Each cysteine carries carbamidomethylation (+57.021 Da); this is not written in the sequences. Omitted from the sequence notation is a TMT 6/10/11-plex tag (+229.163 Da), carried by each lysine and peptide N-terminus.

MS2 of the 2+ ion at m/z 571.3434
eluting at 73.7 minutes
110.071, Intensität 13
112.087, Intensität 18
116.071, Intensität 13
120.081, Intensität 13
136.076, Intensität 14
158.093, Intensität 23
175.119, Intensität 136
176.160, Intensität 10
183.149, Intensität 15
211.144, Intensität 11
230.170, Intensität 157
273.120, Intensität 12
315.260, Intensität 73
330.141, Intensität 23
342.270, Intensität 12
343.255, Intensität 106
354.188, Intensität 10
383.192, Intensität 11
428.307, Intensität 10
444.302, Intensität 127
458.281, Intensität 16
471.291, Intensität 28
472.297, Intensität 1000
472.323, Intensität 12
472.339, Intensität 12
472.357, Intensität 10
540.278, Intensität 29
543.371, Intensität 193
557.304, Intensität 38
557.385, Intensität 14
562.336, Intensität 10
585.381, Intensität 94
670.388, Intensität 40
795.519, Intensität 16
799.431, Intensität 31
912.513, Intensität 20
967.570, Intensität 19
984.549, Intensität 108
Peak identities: 175.119: y1 +R; 557.304: y5; 670.388: y6 +L; 799.431: y7 +E; 343.255: b1 +L; 472.297: b2 +E; 585.381: b3 +L; 795.519: b5 +PL; 967.570: b7 +GD; 158.093: y1-NH3; 273.120: y2-NH3; 330.141: y3-NH3; 540.278: y5-NH3; 315.260: a1; 444.302: a2; 557.385: a3; 562.336: precursor-H2O 2+; 183.149: internal-LP-CO; 211.144: internal-LP; 383.192: internal-PLGD; 112.087: R-NH3 immonium; 230.170: whole tag
Peptide: LELPLGDR 0.99
Chemical formula: C48[13C]4H89N12[15N]O15 | Theoretical neutral mass: 1140.6706 Da | Mass error: +1.5 ppm | Explained intensity: 80% | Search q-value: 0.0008 | Observed mass: 1140.672 Da | Residues the ladder does not order: P4-L5, G6-D7

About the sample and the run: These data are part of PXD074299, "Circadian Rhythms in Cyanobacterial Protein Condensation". Taxon: Synechococcus elongatus PCC 7942 = FACHB-805. Sample conditions: strain: PCC 7942; time: dawn; extract: soluble supernatant fraction. Protease: trypsin. Instrument: Orbitrap Fusion Lumos; fragmentation: HCD.